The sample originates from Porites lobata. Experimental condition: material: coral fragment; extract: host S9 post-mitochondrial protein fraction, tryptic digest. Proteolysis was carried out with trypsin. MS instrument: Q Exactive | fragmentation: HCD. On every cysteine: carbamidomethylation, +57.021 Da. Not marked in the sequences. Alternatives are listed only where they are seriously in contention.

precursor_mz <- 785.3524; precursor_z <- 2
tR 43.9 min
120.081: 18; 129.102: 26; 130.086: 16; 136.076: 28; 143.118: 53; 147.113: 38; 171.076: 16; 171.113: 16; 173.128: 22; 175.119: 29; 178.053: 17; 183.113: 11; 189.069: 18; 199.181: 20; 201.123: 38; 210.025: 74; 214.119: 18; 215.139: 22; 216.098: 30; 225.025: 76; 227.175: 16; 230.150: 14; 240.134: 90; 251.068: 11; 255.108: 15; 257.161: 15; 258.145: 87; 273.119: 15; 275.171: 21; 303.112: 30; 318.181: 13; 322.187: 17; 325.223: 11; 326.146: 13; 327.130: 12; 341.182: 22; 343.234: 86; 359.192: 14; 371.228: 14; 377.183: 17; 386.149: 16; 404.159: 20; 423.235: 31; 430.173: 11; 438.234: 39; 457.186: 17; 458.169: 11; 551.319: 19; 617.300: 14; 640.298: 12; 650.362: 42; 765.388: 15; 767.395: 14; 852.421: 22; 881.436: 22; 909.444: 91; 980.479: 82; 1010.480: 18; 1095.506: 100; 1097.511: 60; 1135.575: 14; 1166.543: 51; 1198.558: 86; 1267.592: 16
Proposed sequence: MGNTADAGSDNITFR
Confidence: 0.99
Elemental formula: C63H100N20O25S | Calculated mass: 1568.6889 Da | Bonds covered: 12 of 14 | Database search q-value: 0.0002 | From protein: Sulfatase-modifying factor enzyme-like domain-containing protein (PLOB_00028918, A0ABN8NT68) | Protein positions: 294-308 | Taxon: Porites lobata | Precursor neutral mass: 1568.690 Da
Assignments: 175.119 [y1], 322.187 [y2], 423.235 [y3], 650.362 [y5], 765.388 [y6], 852.421 [y7], 909.444 [y8], 980.479 [y9], 1095.506 [y10], 1166.543 [y11], 1267.592 [y12], 189.069 [b2], 303.112 [b3], 404.159 [b4], 386.149 [b4-H2O], 457.186 [b5-H2O], 458.169 [b5-NH3], 216.098 [int AGS], 255.108 [int GNT-H2O], 273.119 [int GNT], 120.081 [F immonium]